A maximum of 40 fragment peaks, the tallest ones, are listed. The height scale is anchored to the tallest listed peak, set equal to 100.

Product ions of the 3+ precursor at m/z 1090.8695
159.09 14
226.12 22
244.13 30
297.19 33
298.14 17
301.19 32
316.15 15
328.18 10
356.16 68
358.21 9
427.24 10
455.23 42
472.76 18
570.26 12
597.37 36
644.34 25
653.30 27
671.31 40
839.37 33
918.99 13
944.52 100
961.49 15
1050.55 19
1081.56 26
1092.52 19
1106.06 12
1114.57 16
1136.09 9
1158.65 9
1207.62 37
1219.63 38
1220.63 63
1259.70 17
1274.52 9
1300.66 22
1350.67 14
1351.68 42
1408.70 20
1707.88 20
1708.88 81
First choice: C(+39.99)VIVDTWWQTETGAHMITTIPSYPAKPGK (low)
Neutral mass: 3269.587 Da
Ions assigned: {"y3": 301.19, "y6": 597.37, "y9": 944.52, "y9++": 472.76, "y11": 1158.65, "y12": 1259.70, "y20++": 1050.55, "y21++": 1114.57, "y22++": 1207.62, "y23++": 1300.66, "y25++": 1408.70, "b3": 356.16, "b4": 455.23, "b5": 570.26, "b6": 671.31, "y21-NH3++": 1106.06, "b6-H2O": 653.30, "b7-H2O": 839.37, "a4": 427.24, "internal PAK": 297.19, "internal VDT-H2O": 298.14, "internal VDT": 316.15, "internal PSYPAK": 644.34, "imm(W)": 159.09}

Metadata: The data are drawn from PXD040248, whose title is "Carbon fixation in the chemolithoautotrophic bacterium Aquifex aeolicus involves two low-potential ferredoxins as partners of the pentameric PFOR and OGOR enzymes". Species sampled: Aquifex aeolicus. Sample details: strain: VF5; material: cells; medium: SME mineral medium with thiosulfate under H2/CO2; time: late exponential phase; extract: total protein extract (5% SDS), S-Trap digestion. The peptides result from digestion with trypsin. The peptide ions were fragmented by HCD; the mass spectrometer was Q Exactive.